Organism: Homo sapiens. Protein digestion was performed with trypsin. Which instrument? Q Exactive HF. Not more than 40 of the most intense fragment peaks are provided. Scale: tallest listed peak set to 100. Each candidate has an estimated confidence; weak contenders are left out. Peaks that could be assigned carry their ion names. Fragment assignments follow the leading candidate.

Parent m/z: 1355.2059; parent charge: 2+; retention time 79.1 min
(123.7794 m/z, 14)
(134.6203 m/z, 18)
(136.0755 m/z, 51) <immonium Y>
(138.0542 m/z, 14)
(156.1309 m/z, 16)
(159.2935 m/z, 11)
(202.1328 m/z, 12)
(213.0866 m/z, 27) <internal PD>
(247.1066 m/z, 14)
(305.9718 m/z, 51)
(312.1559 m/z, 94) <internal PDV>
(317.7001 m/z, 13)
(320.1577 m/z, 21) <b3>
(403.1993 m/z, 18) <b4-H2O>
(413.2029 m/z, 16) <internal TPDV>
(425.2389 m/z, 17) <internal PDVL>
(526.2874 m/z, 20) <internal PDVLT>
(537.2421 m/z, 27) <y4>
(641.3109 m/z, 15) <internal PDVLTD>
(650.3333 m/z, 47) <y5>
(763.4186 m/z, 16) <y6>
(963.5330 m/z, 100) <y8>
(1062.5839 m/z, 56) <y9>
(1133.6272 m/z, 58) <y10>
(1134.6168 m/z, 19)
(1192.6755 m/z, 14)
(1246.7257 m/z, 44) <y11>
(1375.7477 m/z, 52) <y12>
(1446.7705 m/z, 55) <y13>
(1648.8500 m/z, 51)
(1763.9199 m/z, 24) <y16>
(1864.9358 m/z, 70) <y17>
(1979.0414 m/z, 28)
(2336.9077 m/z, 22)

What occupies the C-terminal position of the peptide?
R = arginine.

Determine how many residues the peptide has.
The peptide has 25 residues.

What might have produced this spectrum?
1. VGYTPDVLTDTTAELAVSLLLTTC[Carbamidomethyl]R, 0.99

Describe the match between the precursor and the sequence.
Calculated m/z 1355.2044 implies an error of +1.1 ppm.